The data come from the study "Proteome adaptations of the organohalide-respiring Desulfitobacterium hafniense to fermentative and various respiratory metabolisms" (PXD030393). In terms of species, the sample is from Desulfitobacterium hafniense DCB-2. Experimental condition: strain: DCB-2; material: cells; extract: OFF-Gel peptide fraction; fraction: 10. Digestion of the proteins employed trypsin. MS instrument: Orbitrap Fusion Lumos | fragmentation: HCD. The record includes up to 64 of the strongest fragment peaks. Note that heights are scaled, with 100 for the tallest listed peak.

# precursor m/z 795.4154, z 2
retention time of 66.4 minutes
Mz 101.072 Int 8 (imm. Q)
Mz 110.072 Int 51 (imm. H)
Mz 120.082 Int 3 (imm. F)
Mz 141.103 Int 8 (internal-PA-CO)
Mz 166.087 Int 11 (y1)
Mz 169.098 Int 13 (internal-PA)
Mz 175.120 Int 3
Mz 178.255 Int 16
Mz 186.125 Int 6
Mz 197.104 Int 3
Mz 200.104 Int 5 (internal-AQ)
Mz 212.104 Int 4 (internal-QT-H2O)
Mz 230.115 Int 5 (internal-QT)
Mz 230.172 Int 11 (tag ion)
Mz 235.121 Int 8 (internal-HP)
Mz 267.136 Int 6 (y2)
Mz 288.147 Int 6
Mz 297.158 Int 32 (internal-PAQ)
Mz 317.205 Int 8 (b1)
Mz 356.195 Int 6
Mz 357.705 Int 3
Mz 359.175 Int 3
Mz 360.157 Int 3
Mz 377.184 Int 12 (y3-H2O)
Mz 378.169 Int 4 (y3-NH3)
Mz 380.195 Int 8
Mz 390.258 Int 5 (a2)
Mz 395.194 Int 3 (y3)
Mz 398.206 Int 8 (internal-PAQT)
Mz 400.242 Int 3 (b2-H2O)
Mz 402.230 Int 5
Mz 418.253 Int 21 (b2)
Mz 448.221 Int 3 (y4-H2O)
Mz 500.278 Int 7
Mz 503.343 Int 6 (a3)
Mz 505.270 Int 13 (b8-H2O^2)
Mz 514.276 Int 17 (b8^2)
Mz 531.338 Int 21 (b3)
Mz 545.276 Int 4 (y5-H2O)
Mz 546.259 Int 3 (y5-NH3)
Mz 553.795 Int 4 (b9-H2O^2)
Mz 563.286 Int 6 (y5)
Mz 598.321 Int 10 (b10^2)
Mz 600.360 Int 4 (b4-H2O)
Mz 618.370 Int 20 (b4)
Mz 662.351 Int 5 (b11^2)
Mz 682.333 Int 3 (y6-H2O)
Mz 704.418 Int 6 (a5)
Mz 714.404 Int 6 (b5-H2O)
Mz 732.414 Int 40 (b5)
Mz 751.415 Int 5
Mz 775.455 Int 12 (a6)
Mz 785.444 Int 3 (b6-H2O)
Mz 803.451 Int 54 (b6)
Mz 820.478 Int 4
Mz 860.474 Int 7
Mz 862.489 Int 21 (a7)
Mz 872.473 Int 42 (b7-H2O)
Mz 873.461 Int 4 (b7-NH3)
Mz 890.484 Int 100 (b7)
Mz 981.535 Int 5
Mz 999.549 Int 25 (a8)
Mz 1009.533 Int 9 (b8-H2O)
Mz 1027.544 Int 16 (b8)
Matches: {"(+229.16)-STISNASHPAQTF": 0.99}
Modified residues: a TMT 6/10/11-plex tag on the N-terminus
Calculated mass: 1588.8048 Da
Mass error: +7.2 ppm
Share of listed intensity explained: 88%
Cleavages seen: 11 of 12
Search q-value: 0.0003
Observed mass: 1588.816 Da